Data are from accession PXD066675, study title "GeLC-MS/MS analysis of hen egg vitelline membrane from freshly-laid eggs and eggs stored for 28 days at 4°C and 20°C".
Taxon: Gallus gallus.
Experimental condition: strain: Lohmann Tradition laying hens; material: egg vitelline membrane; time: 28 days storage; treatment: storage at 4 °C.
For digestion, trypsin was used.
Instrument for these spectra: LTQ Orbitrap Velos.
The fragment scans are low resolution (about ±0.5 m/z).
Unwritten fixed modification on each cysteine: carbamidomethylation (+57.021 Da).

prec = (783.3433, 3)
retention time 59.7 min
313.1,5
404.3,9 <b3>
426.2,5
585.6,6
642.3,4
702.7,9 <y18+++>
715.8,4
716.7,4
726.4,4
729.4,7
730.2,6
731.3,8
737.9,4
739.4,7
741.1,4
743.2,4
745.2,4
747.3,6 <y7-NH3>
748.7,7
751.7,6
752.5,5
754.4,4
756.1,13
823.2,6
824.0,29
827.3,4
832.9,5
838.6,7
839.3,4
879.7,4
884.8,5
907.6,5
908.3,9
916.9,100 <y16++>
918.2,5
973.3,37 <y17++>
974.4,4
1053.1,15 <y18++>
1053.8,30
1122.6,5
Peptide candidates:
1. NECIWTDM(ox)LSNFGHSGHQAK 0.90
PTMs: oxidation on M8; Formula: C99H146N30O33S2; Monoisotopic mass: 2347.0110 Da; Error: -1.2 ppm; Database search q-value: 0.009; From protein: Metalloproteinase inhibitor 3 (TIMP3, P26652); Protein positions: 162-181; Species: Gallus gallus; Measured neutral mass: 2347.008 Da; Order taken from the database: N1-E2, W5-K20